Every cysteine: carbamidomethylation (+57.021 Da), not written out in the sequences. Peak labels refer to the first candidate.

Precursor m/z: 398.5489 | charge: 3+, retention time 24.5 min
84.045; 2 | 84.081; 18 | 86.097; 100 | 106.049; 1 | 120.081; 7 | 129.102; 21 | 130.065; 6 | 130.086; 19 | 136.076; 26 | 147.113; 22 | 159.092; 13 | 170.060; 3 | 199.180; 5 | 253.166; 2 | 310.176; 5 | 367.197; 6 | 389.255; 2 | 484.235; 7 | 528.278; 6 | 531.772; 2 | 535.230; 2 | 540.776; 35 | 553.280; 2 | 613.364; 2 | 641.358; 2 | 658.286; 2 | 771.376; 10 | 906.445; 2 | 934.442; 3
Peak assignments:
147.11 → y_1 +K
310.18 → y_2 +Y
367.20 → y_3 +G
553.28 → y_4 +W
484.24 → y_7^2 +REE
540.78 → y_8^2 +L
641.36 → b_5
129.10 → y_1-18
130.09 → y_1-17
531.77 → y_8-18^2
199.18 → a_2
613.36 → a_5
528.28 → internal LREE
84.05 → Imm-E-18
84.08 → Imm-K-17
86.10 → Imm-L/I
136.08 → Imm-Y
159.09 → Imm-W
Sequence: ILREEWGYK, near certain, 99%
Modified residues: none | Chemical formula: C56H84N14O15 | Precursor error: +0.7 ppm | Cleavages seen: 6 of 8 | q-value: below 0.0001 | Source protein: beta-glucosidase (CCNA_03149, A0A0H3CBJ4) | Residues: 329-337 | Protein's organism: Caulobacter vibrioides | Measured neutral mass: 1192.625 Da

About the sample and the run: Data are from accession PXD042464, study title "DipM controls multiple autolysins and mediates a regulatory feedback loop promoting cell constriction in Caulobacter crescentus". The origin of the sample is Caulobacter vibrioides. Conditions of this sample: strain: NA1000 derivative; material: cells; extract: anti-FLAG co-immunoprecipitation after formaldehyde crosslinking. For digestion, trypsin was used. Run on Q Exactive Plus, fragmented with HCD.